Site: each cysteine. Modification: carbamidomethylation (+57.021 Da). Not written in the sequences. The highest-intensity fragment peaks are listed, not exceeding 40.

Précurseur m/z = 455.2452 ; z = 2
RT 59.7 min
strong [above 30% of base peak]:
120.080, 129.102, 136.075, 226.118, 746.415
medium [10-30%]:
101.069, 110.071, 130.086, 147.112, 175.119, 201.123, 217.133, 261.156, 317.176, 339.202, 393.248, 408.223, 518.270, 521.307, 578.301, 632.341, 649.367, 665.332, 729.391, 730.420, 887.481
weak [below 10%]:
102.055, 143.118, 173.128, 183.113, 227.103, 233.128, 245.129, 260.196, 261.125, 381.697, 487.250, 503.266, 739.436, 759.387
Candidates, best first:
* YPQIFNK - 99%
Calculated monoisotopic mass: 908.4756 Da | Mass error: +0.3 ppm | Intensity explained: 68% | Bonds covered: 6 of 6 | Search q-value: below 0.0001 | Observed mass: 908.476 Da | Residues whose order the peaks leave open: none
Marked peaks: y1 (147.112) | y2 (261.156) | y3 (408.223) | y4 (521.307) | y5 (649.367) | y6 (746.415) | b2 (261.125) | y1-H2O (129.102) | y1-NH3 (130.086) | y5-NH3 (632.341) | y6-NH3 (729.391) | a2 (233.128) | int PQ (226.118) | int PQI (339.202) | imm Q (101.069) | imm F (120.080) | imm Y (136.075)

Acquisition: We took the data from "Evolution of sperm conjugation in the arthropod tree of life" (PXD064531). Digested with trypsin. Instrument = Orbitrap Fusion Lumos.